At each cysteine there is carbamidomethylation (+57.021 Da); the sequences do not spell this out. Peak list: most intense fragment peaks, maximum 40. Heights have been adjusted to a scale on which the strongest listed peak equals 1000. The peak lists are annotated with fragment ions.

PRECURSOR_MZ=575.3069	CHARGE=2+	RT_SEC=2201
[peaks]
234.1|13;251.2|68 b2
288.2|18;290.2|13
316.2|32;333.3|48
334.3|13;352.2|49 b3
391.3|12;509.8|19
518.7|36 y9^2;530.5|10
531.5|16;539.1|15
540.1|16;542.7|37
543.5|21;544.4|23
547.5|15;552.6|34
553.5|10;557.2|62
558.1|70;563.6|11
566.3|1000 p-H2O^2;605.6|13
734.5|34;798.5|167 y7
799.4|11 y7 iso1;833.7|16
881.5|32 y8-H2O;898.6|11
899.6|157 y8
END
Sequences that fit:
1. IHTPSQMGIR[Label:13C(6)15N(4)], 70%
2. another sequence or form, 30%

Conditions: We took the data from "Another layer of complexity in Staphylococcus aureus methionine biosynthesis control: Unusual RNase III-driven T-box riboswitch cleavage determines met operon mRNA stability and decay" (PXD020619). The sample analysed here came from Staphylococcus aureus subsp. aureus str. Newman. Digestion of the proteins employed trypsin. Fragmentation mode: CID. MS2 resolution: low (0.5 m/z tolerance).